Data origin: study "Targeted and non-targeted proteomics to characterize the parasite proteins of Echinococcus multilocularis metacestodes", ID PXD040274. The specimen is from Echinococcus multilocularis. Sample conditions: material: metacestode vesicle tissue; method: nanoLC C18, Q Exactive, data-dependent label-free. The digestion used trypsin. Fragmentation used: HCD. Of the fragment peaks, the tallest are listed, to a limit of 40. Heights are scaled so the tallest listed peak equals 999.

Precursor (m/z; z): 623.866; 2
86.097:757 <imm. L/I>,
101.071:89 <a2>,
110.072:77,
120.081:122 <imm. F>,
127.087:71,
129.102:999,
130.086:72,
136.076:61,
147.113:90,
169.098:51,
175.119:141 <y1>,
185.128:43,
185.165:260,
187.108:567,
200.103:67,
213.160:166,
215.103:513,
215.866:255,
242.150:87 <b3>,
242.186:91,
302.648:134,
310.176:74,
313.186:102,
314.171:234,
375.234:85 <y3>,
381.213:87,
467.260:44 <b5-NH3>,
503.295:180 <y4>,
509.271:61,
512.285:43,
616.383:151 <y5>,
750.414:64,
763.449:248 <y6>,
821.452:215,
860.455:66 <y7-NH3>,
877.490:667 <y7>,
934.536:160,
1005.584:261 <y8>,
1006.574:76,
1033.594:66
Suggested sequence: GAIKNFLQSLR [0.99]
Modified residues: none
Explained intensity: 38%
Protein's organism: Echinococcus multilocularis
Precursor neutral mass: 1245.717 Da
Order not shown by the fragments: G1-I3, S9-L10